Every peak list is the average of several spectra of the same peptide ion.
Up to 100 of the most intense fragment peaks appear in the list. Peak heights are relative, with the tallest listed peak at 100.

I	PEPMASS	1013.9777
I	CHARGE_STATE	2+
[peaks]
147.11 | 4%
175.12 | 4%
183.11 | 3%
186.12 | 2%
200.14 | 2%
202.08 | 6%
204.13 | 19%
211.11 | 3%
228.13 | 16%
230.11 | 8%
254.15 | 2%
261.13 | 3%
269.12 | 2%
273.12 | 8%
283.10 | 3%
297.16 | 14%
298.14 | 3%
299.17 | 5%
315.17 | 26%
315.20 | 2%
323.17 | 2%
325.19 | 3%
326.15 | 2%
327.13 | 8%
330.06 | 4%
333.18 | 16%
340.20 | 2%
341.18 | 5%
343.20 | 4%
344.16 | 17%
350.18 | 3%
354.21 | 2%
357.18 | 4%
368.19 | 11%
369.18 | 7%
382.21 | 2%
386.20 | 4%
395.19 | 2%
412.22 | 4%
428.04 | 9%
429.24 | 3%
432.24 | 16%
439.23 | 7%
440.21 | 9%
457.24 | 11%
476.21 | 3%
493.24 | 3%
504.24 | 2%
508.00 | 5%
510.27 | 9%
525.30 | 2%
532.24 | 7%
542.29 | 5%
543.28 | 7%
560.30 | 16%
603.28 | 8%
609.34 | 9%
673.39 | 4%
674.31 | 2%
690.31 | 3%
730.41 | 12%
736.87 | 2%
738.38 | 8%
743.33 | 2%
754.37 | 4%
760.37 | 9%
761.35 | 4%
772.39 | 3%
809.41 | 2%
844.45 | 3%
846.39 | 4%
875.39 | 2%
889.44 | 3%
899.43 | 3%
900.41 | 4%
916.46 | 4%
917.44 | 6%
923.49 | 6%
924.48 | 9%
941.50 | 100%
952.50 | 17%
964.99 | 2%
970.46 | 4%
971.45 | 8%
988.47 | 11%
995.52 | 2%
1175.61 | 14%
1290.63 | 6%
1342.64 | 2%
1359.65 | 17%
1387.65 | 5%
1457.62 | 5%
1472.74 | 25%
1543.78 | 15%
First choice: LNSAAIS[Phospho]DYAPNGLQVEGK
Posterior probability: 99%
Elemental formula: C84H136N23O33P; Calculated mass: 2025.9409 Da; Matched intensity: 75%; Bonds covered: 16 of 18; Stretches of unproven order: L1-N2, Y9-A10
Peak annotations:
147.11 → y1
204.13 → y2
333.18 → y3
432.24 → y4
560.30 → y5
673.39 → y6
730.41 → y7
844.45 → y8
941.50 → y9
1175.61 → y11
1290.63 → y12
1457.62 → y13
900.41 → y17++
228.13 → b2
315.17 → b3
386.20 → b4
457.24 → b5
186.12 → y2-H2O
542.29 → y5-H2O
543.28 → y5-NH3
923.49 → y9-H2O
924.48 → y9-NH3
995.52 → y10-NH3
1359.65 → y13-H3PO4
1472.74 → y14-H3PO4
736.87 → y14-H3PO4++
1543.78 → y15-H3PO4
772.39 → y15-H3PO4++
211.11 → b2-NH3
297.16 → b3-H2O
298.14 → b3-NH3
368.19 → b4-H2O
369.18 → b4-NH3
439.23 → b5-H2O
440.21 → b5-NH3
754.37 → b8-H3PO4
917.44 → b9-H3PO4
988.47 → b10-H3PO4
200.14 → a2
429.24 → a5
964.99 → parent-H3PO4++
202.08 → internal-NS
230.11 → internal-SAA
269.12 → internal-PNG
273.12 → internal-NSA
299.17 → internal-GLQ
343.20 → internal-SAAI
344.16 → internal-NSAA
357.18 → internal-QVE
382.21 → internal-PNGL
510.27 → internal-PNGLQ
609.34 → internal-PNGLQV

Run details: organism=Escherichia coli. Fragmentation technique: HCD.